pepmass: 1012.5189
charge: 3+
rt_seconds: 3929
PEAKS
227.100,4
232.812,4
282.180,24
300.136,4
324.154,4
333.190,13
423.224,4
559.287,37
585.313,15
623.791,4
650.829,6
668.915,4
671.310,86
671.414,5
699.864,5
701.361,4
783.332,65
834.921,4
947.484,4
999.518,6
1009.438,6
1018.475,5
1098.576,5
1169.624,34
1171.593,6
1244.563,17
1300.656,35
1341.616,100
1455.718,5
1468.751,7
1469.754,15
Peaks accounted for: 333.190 = y2 +WK | 559.287 = y4 +PE | 1018.475 = y8 | 1244.563 = y10 +PE | 1341.616 = y11 +P | 671.310 = y11^2 | 999.518 = b9 | 1098.576 = b10 +V | 1169.624 = b11 +A | 1300.656 = b12 +M | 1468.751 = b14 +PA | 282.180 = int PAL | 300.136 = int AMP | 324.154 = int PPE | 423.224 = int PPEV
Assignment: LIGDPNLEFVAMPALLPPEVNMDPEWK [90%]
Mods: none
Monoisotopic mass: 3034.5184 Da
Bonds covered: 10 of 26
Observed mass: 3034.535 Da
Order not shown by the fragments: L1-F9, P13-A14, P18-E19, V20-D23, P24-E25, W26-K27

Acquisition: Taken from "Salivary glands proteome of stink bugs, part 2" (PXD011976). The biological material was derived from Nezara viridula. Experimental condition: material: salivary glands; sex and stage: mature female; extract: soluble protein extract, trypsin digest. The sample was digested using trypsin. MS/MS acquired on Q Exactive Plus.